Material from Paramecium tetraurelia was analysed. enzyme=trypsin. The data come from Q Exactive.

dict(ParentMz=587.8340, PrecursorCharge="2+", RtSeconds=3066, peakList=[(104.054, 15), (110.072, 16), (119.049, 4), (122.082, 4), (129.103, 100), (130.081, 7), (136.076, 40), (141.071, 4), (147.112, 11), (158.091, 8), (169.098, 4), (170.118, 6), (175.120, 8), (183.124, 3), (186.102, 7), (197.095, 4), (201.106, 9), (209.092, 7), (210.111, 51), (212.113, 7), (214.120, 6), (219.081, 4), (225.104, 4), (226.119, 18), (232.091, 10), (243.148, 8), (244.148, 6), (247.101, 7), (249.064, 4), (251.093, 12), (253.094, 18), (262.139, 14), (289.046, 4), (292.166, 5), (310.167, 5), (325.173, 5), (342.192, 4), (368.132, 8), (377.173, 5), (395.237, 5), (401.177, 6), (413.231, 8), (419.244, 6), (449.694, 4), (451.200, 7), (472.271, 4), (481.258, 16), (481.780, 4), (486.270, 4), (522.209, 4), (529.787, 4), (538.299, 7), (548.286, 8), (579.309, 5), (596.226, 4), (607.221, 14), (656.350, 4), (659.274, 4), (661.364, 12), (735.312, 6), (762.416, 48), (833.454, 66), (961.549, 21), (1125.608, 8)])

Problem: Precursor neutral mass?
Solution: Evaluating 2 × (m/z − 1.00728) gives 1173.653 Da.

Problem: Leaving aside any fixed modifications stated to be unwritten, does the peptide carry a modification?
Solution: Negative.

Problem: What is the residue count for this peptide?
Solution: Peptide length = 10 residues.

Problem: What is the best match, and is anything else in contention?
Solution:
  VNKATIEMIR	0.99

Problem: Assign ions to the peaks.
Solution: 104.054 -> Imm-M | 158.091 -> y1-NH3 | 175.120 -> y1 | 197.095 -> b2-NH3 | 214.120 -> b2 | 395.237 -> b4-H2O | 419.244 -> y3 | 472.271 -> y8-H2O^2+ | 529.787 -> y9-NH3^2+ | 538.299 -> y9^2+ | 548.286 -> y4 | 661.364 -> y5 | 762.416 -> y6 | 833.454 -> y7 | 961.549 -> y8